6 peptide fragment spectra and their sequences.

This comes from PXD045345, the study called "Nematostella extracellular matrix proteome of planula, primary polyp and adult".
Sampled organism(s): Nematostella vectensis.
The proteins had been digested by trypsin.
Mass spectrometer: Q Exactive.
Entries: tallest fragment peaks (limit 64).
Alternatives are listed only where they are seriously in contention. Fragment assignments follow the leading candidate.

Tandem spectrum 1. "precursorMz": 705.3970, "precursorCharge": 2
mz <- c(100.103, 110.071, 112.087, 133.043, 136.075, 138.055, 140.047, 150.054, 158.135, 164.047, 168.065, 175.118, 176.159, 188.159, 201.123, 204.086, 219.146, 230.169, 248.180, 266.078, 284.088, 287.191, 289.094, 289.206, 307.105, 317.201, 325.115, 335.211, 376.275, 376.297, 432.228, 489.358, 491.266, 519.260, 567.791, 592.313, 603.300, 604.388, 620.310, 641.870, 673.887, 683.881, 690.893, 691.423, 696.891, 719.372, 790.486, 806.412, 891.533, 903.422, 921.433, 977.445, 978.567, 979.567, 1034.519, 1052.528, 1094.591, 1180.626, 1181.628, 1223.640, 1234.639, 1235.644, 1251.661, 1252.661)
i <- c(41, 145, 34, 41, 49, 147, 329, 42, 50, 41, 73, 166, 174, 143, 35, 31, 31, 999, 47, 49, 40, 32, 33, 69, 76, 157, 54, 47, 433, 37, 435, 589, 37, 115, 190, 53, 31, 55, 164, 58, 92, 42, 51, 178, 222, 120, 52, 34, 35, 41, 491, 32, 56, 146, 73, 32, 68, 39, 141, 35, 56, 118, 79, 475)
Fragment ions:
376.275: y1 +K(tmt)
489.358: y2 +I
604.388: y3 +D
691.423: y4 +S
790.486: y5 +V
891.533: y6 +T
978.567: y7 +S
317.201: b1 +(tmt)-S
432.228: b2 +D
519.260: b3 +S
620.310: b4 +T
719.372: b5 +V
806.412: b6 +S
921.433: b7 +D
1034.519: b8 +I
903.422: b7-H2O
289.206: a1
491.266: a3
592.313: a4
696.891: parent-NH3^2
201.123: int TV
230.169: intact tag
Peptide call: (tmt)-SDSTVSDIK(tmt)
P(correct): 99%

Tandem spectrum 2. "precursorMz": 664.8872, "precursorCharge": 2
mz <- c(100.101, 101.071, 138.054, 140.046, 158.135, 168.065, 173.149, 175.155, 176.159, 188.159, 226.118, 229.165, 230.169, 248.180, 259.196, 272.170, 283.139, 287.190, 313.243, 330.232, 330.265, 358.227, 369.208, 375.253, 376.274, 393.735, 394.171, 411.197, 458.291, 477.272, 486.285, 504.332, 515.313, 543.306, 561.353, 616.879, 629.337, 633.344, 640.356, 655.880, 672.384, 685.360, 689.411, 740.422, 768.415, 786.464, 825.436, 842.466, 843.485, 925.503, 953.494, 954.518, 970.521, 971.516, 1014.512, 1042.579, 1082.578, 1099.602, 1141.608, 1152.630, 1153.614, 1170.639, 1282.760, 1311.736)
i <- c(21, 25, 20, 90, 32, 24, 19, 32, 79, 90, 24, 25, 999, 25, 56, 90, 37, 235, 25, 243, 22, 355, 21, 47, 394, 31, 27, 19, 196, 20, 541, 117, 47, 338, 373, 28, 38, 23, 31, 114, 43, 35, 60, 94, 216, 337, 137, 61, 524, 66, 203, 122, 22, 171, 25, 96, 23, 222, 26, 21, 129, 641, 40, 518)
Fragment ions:
376.274: y1 +K(tmt)
504.332: y2 +Q
561.353: y3 +G
689.411: y4 +Q
786.464: y5 +P
393.735: y5^2
843.485: y6 +G
1042.579: y8 +AQ
287.190: b1 +(tmt)-G
358.227: b2 +A
486.285: b3 +Q
543.306: b4 +G
640.356: b5 +P
768.415: b6 +Q
825.436: b7 +G
953.494: b8 +Q
672.384: y4-NH3
954.518: y7-NH3
259.196: a1
330.232: a2
458.291: a3
515.313: a4
740.422: a6
925.503: a8
655.880: parent-H2O^2
226.118: int PQ
283.139: int QGP
411.197: int QGPQ
101.071: imm(Q)
230.169: intact tag
Peptide call: (tmt)-GAQGPQGQK(tmt)
P(correct): 99%

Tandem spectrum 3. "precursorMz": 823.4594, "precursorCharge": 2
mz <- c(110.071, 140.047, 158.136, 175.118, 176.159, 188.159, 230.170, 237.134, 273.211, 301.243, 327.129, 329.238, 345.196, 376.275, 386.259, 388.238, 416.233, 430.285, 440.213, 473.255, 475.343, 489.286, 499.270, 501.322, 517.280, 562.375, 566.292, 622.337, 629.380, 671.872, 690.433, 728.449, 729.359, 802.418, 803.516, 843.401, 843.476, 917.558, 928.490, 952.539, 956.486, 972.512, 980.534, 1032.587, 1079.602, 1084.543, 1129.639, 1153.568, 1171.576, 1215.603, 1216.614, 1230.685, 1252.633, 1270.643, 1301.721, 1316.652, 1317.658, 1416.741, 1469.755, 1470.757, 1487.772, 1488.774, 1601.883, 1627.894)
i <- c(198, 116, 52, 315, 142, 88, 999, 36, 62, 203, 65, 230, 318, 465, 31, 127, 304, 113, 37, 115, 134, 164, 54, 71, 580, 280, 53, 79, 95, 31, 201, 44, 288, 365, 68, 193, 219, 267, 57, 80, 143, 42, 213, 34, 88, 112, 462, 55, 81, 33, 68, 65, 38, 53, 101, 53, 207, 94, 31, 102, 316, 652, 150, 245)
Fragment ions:
376.275: y1 +K(tmt)
475.343: y2 +V
562.375: y3 +S
690.433: y4 +Q
803.516: y5 +I
917.558: y6 +N
1032.587: y7 +D
1129.639: y8 +P
1230.685: y9 +T
1301.721: y10 +A
345.196: b1 +(tmt)-D
416.233: b2 +A
517.280: b3 +T
729.359: b5 +PD
843.401: b6 +N
956.486: b7 +I
1084.543: b8 +Q
1171.576: b9 +S
1270.643: b10 +V
499.270: b3-H2O
1153.568: b9-H2O
1252.633: b10-H2O
388.238: a2
489.286: a3
928.490: a7
327.129: int PDN
440.213: int PDNI
230.170: intact tag
Peptide call: (tmt)-DATPDNIQSVK(tmt)
P(correct): 99%

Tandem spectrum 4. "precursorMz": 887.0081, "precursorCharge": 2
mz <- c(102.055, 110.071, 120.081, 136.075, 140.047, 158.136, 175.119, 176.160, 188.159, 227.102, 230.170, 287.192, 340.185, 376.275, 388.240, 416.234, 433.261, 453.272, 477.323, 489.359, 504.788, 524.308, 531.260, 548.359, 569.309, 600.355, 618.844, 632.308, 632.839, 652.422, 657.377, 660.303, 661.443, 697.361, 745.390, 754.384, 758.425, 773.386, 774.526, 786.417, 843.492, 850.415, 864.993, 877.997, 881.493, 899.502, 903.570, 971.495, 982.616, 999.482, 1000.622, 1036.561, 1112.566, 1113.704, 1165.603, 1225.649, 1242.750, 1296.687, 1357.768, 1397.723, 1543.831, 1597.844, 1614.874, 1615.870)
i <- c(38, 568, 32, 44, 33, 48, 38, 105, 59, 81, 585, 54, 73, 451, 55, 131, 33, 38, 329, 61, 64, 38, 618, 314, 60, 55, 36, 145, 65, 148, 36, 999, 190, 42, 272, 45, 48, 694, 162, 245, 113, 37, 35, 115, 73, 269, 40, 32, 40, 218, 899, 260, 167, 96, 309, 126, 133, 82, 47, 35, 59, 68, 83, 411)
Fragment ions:
376.275: y1 +K(tmt)
477.323: y2 +T
548.359: y3 +A
661.443: y4 +L
774.526: y5 +L
903.570: y6 +E
1000.622: y7 +P
1113.704: y8 +I
1242.750: y9 +E
1357.768: y10 +D
287.192: b1 +(tmt)-G
416.234: b2 +E
531.260: b3 +D
660.303: b4 +E
773.386: b5 +I
999.482: b7 +PE
1112.566: b8 +L
1225.649: b9 +L
1296.687: b10 +A
1397.723: b11 +T
982.616: y7-H2O
388.240: a2
632.308: a4
745.390: a5
877.997: parent-H2O^2
227.102: int PE
340.185: int EIP
453.272: int IPEL
524.308: int PELLA
102.055: imm(E)
230.170: intact tag
Peptide call: (tmt)-GEDEIPELLATK(tmt)
P(correct): 99%

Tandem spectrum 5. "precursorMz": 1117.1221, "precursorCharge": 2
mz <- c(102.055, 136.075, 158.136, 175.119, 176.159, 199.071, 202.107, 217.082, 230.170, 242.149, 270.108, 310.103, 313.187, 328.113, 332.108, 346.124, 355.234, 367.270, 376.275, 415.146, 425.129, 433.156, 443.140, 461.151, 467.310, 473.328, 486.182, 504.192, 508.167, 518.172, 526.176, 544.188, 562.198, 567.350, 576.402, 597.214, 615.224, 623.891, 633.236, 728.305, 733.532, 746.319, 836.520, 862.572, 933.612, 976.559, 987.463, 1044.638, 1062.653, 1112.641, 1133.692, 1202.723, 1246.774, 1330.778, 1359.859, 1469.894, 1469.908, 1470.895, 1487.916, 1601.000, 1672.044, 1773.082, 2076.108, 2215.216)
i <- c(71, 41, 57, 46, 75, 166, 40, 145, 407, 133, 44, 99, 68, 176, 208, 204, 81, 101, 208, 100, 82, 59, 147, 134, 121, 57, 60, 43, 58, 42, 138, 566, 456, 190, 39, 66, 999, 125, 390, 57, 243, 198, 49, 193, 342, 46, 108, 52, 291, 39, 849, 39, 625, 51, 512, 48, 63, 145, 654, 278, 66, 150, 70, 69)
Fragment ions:
376.275: y1 +K(tmt)
733.532: y2 +K(tmt)
862.572: y3 +E
933.612: y4 +A
1062.653: y5 +E
1133.692: y6 +A
1246.774: y7 +I
1359.859: y8 +L
1487.916: y9 +Q
1601.000: y10 +I
1672.044: y11 +A
836.520: y11^2
1773.082: y12 +T
217.082: b2 +(ac)-SS
346.124: b3 +E
461.151: b4 +D
562.198: b5 +T
633.236: b6 +A
746.319: b7 +I
987.463: b9 +QL
1044.638: y5-H2O
1469.908: y9-H2O
1470.895: y9-NH3
199.071: b2-H2O
328.113: b3-H2O
443.140: b4-H2O
544.188: b5-H2O
615.224: b6-H2O
728.305: b7-H2O
102.055: a1
433.156: a4
242.149: int IQ
313.187: int AIQ
332.108: int SED
355.234: int IQL
230.170: intact tag
Peptide call: (ac)-SSEDTAIQLIAEAEK(tmt)K(tmt)
P(correct): 99%

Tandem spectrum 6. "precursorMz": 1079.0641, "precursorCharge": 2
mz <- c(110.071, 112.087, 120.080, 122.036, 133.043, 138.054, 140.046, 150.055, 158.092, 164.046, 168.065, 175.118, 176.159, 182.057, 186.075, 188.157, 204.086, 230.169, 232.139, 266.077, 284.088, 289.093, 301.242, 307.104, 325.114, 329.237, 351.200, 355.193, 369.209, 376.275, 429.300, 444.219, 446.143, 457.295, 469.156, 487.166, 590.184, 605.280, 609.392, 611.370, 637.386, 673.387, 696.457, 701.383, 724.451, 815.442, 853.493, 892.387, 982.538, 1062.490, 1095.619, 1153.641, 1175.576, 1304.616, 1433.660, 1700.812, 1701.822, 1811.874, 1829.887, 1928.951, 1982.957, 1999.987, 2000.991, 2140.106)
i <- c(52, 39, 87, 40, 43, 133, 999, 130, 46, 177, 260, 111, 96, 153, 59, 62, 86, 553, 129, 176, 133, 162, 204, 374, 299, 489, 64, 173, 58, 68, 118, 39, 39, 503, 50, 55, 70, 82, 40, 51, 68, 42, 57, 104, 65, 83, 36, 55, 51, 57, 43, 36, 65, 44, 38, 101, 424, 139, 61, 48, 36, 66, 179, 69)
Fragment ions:
175.118: y1 +R
232.139: y2 +G
605.280: y6
892.387: y9 +GTE
1062.490: y11 +GL
1175.576: y12 +L
1304.616: y13 +E
1433.660: y14 +E
1700.812: y17 +PGI
329.237: b1 +(tmt)-V
457.295: b2 +Q
611.370: b4 +PG
724.451: b5 +I
853.493: b6 +E
982.538: b7 +E
1095.619: b8 +L
158.092: y1-NH3
301.242: a1
429.300: a2
696.457: a5
112.087: imm(R-NH3)
133.043: imm(C(cam))
230.169: intact tag
Peptide call: (tmt)-VQPGIEELGLGTEC(cam)VGGGR
P(correct): 99%